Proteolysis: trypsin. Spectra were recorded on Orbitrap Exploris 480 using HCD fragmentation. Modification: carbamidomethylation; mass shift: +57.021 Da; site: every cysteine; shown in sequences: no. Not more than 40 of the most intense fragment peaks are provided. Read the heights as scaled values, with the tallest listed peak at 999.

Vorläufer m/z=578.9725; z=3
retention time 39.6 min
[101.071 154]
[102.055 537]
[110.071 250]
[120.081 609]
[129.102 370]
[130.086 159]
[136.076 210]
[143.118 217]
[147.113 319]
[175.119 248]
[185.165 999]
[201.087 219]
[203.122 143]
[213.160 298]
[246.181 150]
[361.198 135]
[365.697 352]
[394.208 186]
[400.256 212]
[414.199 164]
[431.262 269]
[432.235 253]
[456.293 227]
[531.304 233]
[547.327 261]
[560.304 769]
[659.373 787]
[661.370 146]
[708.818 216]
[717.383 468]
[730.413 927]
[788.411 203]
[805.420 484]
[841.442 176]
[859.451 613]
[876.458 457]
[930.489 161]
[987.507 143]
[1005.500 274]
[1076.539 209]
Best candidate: KSALFNSGAEAVENAVK [0.99]
PTMs: none | Formula: C75H123N21O26 | Monoisotopic mass: 1733.8948 Da | Matched intensity: 68% | Bonds covered: 12 of 16 | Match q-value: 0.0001 | Precursor neutral mass: 1733.896 Da | Order not fixed by the main ion series: K1-L4, N14-A15
Matched peaks:
mz,ion
147.113,y1+
246.181,y2+
431.262,y4+
560.304,y5+
659.373,y6+
730.413,y7+
859.451,y8+
930.489,y9+
987.507,y10+
400.256,b4+
547.327,b5+
661.370,b6+
805.420,b8+
876.458,b9+
1005.500,b10+
1076.539,b11+
129.102,y1-H2O+
130.086,y1-NH3+
841.442,y8-H2O+
365.697,b7-H2O++
394.208,b8-H2O++
201.087,internal AE
414.199,internal AVEN
102.055,imm(E)
120.081,imm(F)